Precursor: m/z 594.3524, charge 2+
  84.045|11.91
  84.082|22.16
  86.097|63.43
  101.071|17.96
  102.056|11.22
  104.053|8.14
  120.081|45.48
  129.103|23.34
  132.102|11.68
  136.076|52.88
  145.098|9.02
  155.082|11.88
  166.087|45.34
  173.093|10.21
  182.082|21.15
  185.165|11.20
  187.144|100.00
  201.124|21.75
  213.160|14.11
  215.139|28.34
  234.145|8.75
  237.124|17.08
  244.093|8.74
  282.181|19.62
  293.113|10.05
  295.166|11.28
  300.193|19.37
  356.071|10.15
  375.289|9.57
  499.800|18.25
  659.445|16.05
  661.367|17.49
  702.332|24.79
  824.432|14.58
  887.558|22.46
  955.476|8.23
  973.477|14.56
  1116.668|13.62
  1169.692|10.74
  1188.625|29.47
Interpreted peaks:
imm(L/I) 86.097
y1-H2O 129.103
y8 887.558
imm(K-NH3) 84.082
y9-NH3++ 499.800
imm(Q) 101.071
y6 659.445
y10 1116.668
imm(Q-NH3) 84.045
b2-H2O 155.082
b2 173.093
a2 145.098
y2 234.145
Interpretation: ATQDILKALSK
Match confidence: 0.98
Alternative assignments: none in contention
Mods: none; Precursor mass error: -1.6 ppm; Species: Homo sapiens; Measured neutral mass: 1186.690 Da; Order not fixed by the main ion series: D4-I5, L6-L9, S10-K11

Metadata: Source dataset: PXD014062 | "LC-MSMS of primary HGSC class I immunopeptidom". The sample was sourced from Homo sapiens. Experimental condition: material: ovarian tumor tissue; clinical group: high-grade serous ovarian carcinoma; extract: MHC class I immunoprecipitated peptides (W6/32). Protease treatment was omitted before the peptides were measured. These spectra were measured on Q Exactive HF.